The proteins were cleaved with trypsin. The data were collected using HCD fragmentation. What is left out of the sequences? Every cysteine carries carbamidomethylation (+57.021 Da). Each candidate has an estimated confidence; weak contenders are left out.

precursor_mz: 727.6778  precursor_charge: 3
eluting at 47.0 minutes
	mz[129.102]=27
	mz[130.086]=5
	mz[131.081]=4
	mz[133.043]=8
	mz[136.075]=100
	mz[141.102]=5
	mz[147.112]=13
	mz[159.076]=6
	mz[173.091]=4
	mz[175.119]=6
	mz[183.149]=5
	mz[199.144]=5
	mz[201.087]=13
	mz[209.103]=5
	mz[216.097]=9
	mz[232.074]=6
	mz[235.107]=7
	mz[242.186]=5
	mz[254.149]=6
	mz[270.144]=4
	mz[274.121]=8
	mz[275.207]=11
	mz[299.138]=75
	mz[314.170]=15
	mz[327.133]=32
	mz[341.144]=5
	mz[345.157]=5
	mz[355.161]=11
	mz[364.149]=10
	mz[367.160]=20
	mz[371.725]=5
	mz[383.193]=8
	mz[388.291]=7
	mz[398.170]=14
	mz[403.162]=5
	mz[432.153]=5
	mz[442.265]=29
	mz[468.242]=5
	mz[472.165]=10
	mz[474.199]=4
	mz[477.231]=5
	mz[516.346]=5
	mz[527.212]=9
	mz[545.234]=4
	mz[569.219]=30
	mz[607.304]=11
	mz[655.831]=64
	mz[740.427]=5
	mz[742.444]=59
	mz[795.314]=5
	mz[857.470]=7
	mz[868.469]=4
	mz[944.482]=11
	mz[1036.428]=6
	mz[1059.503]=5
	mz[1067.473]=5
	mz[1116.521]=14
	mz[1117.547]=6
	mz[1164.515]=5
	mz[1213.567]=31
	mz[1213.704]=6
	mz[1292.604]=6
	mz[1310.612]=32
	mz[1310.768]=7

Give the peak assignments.
147.112,y(1)
275.207,y(2)
388.291,y(3)
516.346,y(4)
742.444,y(6)
371.725,y(6)++
857.470,y(7)
607.304,y(11)++
655.831,y(12)++
327.133,b(2)
398.170,b(3)
527.212,b(4)
129.102,y(1)-H2O
130.086,y(1)-NH3
299.138,a(2)
173.091,int AE-CO
201.087,int AE
232.074,int CA
235.107,int YA
242.186,int LK
274.121,int LC
314.170,int AEL
345.157,int LCA
355.161,int PEQ
364.149,int YAE
367.160,int PPGN[Deamidated]
403.162,int ELC
468.242,int PEQL
472.165,int PGN[Deamidated]SD
474.199,int AELC
477.231,int YAEL
569.219,int PPGN[Deamidated]SD
133.043,imm C(cam)
136.075,imm Y

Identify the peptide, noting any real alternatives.
YYAELCAPPGN[Deamidated]SDPEQLKK [firm, 99%]

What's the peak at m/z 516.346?
m/z 516.346: y(4), the last 4 residues (QLKK), charge 1+.

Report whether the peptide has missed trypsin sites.
No cut occurred after K18, so the count is 1.

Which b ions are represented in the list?
b2, b3 and b4.

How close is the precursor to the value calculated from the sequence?
Calc. m/z 727.6771, error +0.9 ppm.